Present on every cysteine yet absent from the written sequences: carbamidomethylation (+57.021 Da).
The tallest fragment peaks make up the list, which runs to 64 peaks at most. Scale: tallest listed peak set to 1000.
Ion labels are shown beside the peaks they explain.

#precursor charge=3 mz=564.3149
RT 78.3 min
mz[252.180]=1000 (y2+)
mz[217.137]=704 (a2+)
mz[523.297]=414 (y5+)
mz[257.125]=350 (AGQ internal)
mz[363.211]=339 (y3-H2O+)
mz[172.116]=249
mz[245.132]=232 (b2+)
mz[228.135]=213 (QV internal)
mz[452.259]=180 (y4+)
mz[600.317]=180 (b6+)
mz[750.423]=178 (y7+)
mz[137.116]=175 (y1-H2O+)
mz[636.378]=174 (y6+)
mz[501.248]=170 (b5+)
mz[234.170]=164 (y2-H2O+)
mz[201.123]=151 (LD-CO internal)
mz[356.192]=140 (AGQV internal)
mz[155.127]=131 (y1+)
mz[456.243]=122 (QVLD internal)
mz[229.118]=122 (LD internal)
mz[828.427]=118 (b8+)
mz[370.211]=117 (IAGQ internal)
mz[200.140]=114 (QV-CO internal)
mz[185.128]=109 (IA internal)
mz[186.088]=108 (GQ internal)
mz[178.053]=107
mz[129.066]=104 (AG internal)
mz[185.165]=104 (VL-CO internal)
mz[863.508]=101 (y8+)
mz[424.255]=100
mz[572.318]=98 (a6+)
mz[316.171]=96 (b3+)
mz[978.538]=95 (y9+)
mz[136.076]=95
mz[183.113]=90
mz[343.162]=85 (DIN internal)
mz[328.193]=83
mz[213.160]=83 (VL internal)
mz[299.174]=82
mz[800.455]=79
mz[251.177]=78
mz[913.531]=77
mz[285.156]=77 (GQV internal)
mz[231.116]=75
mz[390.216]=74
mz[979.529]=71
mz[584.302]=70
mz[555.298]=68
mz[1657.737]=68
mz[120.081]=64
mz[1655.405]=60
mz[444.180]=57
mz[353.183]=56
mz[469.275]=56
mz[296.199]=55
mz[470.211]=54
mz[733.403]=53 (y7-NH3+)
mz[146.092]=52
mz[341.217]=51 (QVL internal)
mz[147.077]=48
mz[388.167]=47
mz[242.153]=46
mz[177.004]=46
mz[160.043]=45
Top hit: MIAGQVLDINLAAEPK[Label:13C(6)15N(2)] (0.99)
Formula: C68[13C]6H127N17[15N]2O23S
Calculated mass: 1689.9215 Da
Precursor mass error: +0.8 ppm
Matched intensity: 76%
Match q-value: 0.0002
Source protein: Heterogeneous nuclear ribonucleoproteins C1/C2 (HNRNPC, P07910)
Protein positions: 74-89
Taxon: Homo sapiens
Measured neutral mass: 1689.923 Da
Residues the ladder does not order: M1-I2, G4-Q5, A13-E14

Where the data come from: organism=Homo sapiens. Proteins were digested with trypsin. Mass spectrometer used: Q Exactive.